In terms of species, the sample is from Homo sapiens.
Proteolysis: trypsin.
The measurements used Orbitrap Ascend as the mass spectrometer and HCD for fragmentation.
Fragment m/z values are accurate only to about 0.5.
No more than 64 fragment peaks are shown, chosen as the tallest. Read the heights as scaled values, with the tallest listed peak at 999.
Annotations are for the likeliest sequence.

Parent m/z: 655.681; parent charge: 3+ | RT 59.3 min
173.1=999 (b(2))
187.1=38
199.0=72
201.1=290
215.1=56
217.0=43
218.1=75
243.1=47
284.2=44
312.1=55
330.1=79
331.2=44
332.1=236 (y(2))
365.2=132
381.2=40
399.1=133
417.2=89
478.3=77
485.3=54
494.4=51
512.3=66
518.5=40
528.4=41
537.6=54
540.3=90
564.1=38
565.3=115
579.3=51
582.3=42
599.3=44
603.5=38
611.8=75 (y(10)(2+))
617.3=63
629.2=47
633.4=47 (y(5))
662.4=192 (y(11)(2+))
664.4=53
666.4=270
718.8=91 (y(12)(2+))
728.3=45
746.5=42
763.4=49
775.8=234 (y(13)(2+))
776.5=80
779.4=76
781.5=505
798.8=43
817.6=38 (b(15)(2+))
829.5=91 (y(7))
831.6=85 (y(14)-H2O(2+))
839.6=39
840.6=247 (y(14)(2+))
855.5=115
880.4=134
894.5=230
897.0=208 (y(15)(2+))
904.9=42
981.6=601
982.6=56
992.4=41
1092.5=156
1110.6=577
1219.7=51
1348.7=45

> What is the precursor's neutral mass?
The expression (m/z − 1.00728) × 3 evaluates to 1964.021 Da.

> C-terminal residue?
Residue: arginine (R).

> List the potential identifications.
ATLENITNLR(+10)PVGEDFR(+10) - firm

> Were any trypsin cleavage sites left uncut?
Zero missed sites.

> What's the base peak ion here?
What appears at m/z 173.1 is b(2), namely the first 2 residues (AT), charge 1+.